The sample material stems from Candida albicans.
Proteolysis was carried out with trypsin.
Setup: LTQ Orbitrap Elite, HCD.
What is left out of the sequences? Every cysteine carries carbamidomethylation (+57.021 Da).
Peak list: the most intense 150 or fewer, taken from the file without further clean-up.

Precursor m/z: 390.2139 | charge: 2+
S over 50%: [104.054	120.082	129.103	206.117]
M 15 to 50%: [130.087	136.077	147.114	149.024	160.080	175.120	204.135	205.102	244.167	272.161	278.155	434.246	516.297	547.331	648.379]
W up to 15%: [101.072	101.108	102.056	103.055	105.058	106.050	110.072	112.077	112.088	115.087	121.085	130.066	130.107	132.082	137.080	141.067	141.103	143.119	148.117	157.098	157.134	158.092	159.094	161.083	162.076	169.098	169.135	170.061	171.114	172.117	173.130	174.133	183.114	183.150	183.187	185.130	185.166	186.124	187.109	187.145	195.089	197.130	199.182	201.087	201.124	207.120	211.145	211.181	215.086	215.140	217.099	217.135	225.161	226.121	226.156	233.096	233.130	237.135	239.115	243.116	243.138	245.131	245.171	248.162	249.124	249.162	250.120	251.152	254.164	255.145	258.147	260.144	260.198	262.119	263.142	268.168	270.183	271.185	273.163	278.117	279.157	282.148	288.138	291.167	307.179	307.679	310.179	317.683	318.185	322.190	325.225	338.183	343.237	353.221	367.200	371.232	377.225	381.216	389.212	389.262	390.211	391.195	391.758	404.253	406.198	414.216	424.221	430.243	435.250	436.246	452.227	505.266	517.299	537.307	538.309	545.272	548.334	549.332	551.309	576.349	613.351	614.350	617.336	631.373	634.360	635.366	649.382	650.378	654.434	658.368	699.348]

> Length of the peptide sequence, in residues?
It contains 7 residues.

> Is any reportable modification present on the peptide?
None to report.

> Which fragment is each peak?
147.11: y1 +K, 278.16: y2 +M, 377.23: y3 +V, 434.25: y4 +G, 547.33: y5 +L, 648.38: y6 +T, 233.10: b2 +MT, 129.10: y1-H2O, 130.09: y1-NH3, 260.14: y2-H2O, 215.09: b2-H2O, 205.10: a2, 390.21: precursor 2+, 270.18: internal LGV, 272.16: internal TLG, 288.14: internal GVM, 371.23: internal TLGV, 101.11: imm(K), 104.05: imm(M), 105.06: imm(M) M+1, 130.11: y1-H2O M+1, 148.12: y1 M+1, 271.19: internal LGV M+1, 273.16: internal TLG M+1, 279.16: y2 M+1, 435.25: y4 M+1, 548.33: y5 M+1, 549.33: y5 M+2, 649.38: y6 M+1

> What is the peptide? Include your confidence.
MTLGVMK (99%)

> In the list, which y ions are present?
y1, y2, y3, y4, y5 and y6.

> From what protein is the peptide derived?
V-type proton ATPase subunit D (VMA8, P87220), residues 15 to 21.